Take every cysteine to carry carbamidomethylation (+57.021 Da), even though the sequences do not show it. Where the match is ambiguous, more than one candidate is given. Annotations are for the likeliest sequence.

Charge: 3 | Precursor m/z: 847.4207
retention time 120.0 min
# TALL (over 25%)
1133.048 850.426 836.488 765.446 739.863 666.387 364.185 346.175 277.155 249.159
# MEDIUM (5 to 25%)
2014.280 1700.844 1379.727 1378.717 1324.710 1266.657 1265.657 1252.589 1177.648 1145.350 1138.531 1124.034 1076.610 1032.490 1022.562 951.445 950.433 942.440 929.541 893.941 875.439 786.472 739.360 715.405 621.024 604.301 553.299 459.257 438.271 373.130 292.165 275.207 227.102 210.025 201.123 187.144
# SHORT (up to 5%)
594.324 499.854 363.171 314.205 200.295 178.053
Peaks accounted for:
a2 249.159
y7 836.488
y5 666.387
b3-H2O 346.175
b3 364.185
y14++ 850.426
b2 277.155
y6 765.446
y8 1022.562
y4 553.299
y17++ 1032.490
y3 438.271
y15++ 893.941
y11 1378.717
y19-NH3++ 1124.034
y16-NH3++ 942.440
internal SL 201.123
y2 275.207
internal YK 292.165
b4-H2O 459.257
Proposed peptide: LYSLYNSGTYNNQWAVLDYKK
Est. probability: 0.99
Modified residues: none
Share of listed intensity explained: 59%
Bonds covered: 13 of 20
Protein's organism: Caenorhabditis elegans

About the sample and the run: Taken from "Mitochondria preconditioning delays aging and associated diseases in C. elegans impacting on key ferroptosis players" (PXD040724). Species sampled: Caenorhabditis elegans. The study asks whether mild iron depletion, through frataxin silencing or the iron chelator bipyridine, protects C. elegans against hypoxia-, age- and proteotoxicity-induced neuromuscular decline, possibly by counteracting ferroptosis. Proteomics of worm lysates was used to examine the mechanism. Conditions of this sample: material: whole worms; extract: tryptic digest of worm lysate. Proteolytic enzyme: trypsin. Mass spectrometer used: Q Exactive.